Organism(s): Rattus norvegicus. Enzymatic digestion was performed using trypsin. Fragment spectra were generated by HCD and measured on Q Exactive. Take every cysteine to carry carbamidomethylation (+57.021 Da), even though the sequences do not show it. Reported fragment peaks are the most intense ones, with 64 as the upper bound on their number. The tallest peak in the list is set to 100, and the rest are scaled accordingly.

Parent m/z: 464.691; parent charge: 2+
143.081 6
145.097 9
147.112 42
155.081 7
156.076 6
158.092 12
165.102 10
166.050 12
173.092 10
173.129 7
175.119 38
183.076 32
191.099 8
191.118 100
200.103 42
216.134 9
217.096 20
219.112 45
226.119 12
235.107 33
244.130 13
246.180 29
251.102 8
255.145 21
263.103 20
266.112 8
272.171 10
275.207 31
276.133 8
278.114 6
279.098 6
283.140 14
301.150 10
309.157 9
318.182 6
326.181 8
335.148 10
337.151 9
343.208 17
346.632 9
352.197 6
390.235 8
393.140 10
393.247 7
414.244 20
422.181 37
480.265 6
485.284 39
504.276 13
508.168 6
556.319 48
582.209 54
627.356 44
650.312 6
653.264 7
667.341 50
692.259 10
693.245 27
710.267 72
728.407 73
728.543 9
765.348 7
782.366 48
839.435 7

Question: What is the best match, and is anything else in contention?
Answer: AFQCSCR - 0.99

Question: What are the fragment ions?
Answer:
191.118 → a2
710.267 → y5
582.209 → y4
219.112 → b2
175.119 → y1
422.181 → y3
693.245 → y5-NH3
158.092 → y1-NH3
335.148 → y2
692.259 → y5-H2O
346.632 → y5-H2O 2+
Further peaks fit a co-eluting peptide: FDYNDKK, 2+, precursor 465.22. Ions: y1 147.112, b2 263.103, y2 275.207, y3 390.235, y4 504.276, y5 667.341, y6 782.366